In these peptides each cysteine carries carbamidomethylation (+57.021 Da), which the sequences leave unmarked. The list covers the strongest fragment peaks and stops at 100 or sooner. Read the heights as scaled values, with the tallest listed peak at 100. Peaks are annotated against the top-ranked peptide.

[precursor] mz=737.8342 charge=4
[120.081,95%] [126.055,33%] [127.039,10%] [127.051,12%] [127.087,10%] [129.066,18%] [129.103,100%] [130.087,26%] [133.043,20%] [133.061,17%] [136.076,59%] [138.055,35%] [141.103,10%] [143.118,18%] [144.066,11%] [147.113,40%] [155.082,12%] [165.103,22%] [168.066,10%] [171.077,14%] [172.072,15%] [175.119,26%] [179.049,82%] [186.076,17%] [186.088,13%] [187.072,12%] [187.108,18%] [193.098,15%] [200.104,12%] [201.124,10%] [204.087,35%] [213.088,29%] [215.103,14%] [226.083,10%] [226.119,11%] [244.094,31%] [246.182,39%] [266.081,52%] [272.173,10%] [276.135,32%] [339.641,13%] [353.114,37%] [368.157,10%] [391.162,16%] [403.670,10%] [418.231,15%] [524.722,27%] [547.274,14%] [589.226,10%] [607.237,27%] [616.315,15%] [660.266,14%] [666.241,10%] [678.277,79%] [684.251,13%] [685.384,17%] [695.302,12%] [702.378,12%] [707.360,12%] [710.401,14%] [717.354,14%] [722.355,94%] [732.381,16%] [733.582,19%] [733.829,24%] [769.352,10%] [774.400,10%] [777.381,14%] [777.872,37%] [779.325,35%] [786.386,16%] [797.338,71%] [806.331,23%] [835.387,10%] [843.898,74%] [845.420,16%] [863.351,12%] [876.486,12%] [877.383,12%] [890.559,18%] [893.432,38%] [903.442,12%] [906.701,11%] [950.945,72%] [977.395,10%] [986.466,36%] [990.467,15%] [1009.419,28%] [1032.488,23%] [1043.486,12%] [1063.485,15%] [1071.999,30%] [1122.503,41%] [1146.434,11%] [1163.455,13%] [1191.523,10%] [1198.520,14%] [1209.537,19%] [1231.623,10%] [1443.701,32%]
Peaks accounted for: y1 147.113, y2 246.182, y4 418.231, y5 547.274, y7 774.400, y8 903.442, y9 1032.488, y11 1231.623, y11++ 616.315, y13 1443.701, y13++ 722.355, y14++ 786.386, y15++ 843.898, y16++ 893.432, y17++ 950.945, y18++ 986.466, y19++ 1043.486, y20++ 1071.999, b2 276.135, b3 391.162, b5 607.237, b6 678.277, b7 806.331, b8 863.351, b9 977.395, b11 1163.455, y1-H2O 129.103, y1-NH3 130.087, y14-H2O++ 777.381, y14-NH3++ 777.872, y15-NH3++ 835.387, y20-NH3++ 1063.485, b5-H2O 589.226, b6-H2O 660.266, b11-NH3 1146.434, prec-NH3++++ 733.582, int(GN) 172.072, int(QG) 186.088, int(AD) 187.072, int(DV-CO) 187.108, int(AQ) 200.104, int(PD) 213.088, int(DV) 215.103, int(QP) 226.119, int(QD) 244.094, F immonium 120.081, prec-NH3++++ isotope 733.829
First choice: FQDSEAQGNADVDQPDAKEENLEGDVK
Match confidence: 0.99
Modifications: none | Chemical formula: C121H186N34O52 | Calculated mass: 2947.2955 Da | Precursor mass error: +4.1 ppm | Order not fixed by the main ion series: F1-Q2, S4-E5, P15-D16, A17-K18, N21-L22, G24-D25

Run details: This sample is of Bombyx mori origin. Conditions of this sample: extract: HILIC glycopeptide enrichment, trypsin in-solution digest. Enzymatic digestion was performed using trypsin. Fragmentation by HCD; spectra measured on Q Exactive HF.